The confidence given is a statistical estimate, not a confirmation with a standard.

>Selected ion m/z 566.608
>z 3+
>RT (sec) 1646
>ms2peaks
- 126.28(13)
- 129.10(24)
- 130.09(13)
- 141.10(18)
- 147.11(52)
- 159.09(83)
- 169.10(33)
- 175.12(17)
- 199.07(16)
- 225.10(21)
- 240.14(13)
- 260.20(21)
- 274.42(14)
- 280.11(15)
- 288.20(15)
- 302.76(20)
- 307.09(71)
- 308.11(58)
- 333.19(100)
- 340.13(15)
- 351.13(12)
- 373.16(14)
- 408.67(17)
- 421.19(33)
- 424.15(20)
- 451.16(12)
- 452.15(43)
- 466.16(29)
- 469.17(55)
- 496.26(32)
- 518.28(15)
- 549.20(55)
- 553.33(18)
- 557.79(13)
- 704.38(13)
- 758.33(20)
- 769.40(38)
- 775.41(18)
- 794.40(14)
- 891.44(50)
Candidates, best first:
1. SHDHNPGALSEHQLR (90%)
Modifications: none
Molecular formula: C70H108N26O24
Monoisotopic mass: 1696.8030 Da
Matched intensity: 13%
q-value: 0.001
Precursor neutral mass: 1696.802 Da
Residues whose order the peaks leave open: S1-H2, H4-G7, S10-E11, H12-Q13
Assignments:
ion	m/z
y1	175.12
b2	225.10
y2	288.20
b3	340.13
b7++	373.16
b8++	408.67
y4	553.33
y6	769.40

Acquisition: Taxonomy: Drosophila melanogaster. Conditions of this sample: material: flight muscle. For digestion, trypsin was used. Which instrument and fragmentation? Q Exactive HF and HCD.